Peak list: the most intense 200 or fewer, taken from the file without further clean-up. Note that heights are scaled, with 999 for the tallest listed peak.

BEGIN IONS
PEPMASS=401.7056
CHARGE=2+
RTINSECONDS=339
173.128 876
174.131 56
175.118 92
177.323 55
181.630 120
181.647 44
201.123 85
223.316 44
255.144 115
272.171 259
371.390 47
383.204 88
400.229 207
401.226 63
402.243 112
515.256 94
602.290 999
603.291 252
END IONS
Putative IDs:
- SLSDQPR, near certain, 99%
Theoretical neutral mass: 801.3981 Da | Explained intensity: 81% | Backbone bonds with an ion: 4 of 6 | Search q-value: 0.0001 | Protein match: Replication factor C subunit 5 (RFC5, P38251) | Taxon: Saccharomyces cerevisiae
Peak assignments:
| m/z | ion |
|---|---|
| 175.12 | y1 |
| 272.17 | y2 |
| 515.26 | y4 |
| 602.29 | y5 |
| 201.12 | b2 |
| 255.14 | y2-NH3 |
| 383.20 | y3-NH3 |
| 173.13 | a2 |
| 174.13 | a2 M+1 |
| 603.29 | y5 M+1 |

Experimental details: Species of origin: Saccharomyces cerevisiae. Experimental condition: strain: BY4741; material: isolated vacuoles; genotype: vps35 deletion; time: stationary phase. Enzyme used for proteolysis: trypsin. Instrument: Orbitrap Eclipse (fragmentation by HCD).